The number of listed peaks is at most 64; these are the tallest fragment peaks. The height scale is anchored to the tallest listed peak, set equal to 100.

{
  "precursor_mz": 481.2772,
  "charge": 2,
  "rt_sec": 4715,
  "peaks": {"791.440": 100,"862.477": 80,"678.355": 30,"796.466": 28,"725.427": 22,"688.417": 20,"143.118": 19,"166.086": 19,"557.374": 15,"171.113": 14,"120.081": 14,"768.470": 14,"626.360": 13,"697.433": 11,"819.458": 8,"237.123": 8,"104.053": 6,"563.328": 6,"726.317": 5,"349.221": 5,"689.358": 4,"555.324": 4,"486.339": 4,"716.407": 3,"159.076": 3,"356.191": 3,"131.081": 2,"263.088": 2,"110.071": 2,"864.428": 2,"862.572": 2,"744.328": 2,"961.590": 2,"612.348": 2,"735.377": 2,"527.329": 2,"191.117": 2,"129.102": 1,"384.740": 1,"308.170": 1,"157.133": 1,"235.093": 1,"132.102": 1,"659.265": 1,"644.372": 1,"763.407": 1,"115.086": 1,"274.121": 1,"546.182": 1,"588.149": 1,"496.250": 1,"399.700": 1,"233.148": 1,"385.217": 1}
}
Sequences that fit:
#1 VAIDRGLAF, probability 0.99
Chemical formula: C44H72N12O12
Share of listed intensity explained: 75%
Bond coverage: 8 of 8
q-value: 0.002
Protein: Ribonuclease P protein subunit p30 (RPP30, P78346)
Species: Homo sapiens
Precursor neutral mass: 960.540 Da
Residues the ladder does not order: none
Peak labels:
166.086  y1+ +F
237.123  y2+ +A
563.328  y5+ +RGL
678.355  y6+ +D
791.440  y7+ +I
862.477  y8+ +A
171.113  b2+ +VA
555.324  b5+ +IDR
612.348  b6+ +G
725.427  b7+ +L
796.466  b8+ +A
143.118  a2+
527.329  a5+
697.433  a7+
768.470  a8+
385.217  int IDR
120.081  immonium F

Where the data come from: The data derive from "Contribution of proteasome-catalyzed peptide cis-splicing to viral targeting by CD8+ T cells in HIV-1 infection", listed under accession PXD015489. Sample organism: Homo sapiens. Experimental condition: strain: CD4.221 HLA-C*03:03 transfectant; material: B cell line cells; treatment: HIV-1 NL4-3 infection; extract: HLA class I-bound peptides (W6/32 immunoprecipitation). A protease was not used on the sample before the peptides were measured. Data acquired on Orbitrap Fusion Lumos.